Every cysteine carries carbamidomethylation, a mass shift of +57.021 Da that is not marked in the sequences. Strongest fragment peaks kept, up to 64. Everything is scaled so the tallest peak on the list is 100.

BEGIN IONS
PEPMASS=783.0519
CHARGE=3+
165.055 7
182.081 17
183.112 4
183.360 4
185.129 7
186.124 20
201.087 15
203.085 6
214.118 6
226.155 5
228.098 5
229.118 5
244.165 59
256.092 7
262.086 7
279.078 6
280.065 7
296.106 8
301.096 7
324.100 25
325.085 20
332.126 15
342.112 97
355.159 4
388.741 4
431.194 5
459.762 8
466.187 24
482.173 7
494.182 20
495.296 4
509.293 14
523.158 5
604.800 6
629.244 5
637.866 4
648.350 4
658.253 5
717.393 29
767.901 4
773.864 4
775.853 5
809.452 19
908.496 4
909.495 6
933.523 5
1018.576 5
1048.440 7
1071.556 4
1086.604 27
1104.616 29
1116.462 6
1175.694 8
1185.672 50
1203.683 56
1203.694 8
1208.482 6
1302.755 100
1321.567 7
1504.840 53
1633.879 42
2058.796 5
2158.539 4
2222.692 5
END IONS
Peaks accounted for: y1 +Y (182.081), y2 +C (342.112), b2 +LA (185.129), b9++ (459.762), b10++ +V (509.293), b11 +S (1104.616), b12 +V (1203.683), b13 +V (1302.755), b14++ +M (717.393), b15 +A (1504.840), b16 +E (1633.879), y2-H2O (324.100), y4-H2O (482.173), b11-H2O (1086.604), b12-H2O (1185.672), a12 (1175.694), int. GK (186.124), int. AE (201.087), int. MA (203.085), int. VN (214.118), int. KP (226.155), int. EV (229.118), int. TC (262.086), int. MAE (332.126), int. VMAE (431.194), int. PTHVNV (648.350)
Candidate sequences:
- LAGKPTHVNVSVVMAEVDGTCY [0.99]
Error: -0.4 ppm
Matched intensity: 67%
Cleavages seen: 11 of 21
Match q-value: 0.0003
Protein's organism: Homo sapiens
Neutral mass: 2346.134 Da
Stretches of unproven order: L1-A2, G3-N9, V17-T20

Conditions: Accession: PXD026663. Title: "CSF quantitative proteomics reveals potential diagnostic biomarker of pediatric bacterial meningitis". Organism(s): Homo sapiens. Recorded for this sample: material: cerebrospinal fluid. Proteins were proteolysed with trypsin. Spectrometer: Q Exactive. Where isotope peaks gave a fragment's charge, it was converted to its singly charged m/z.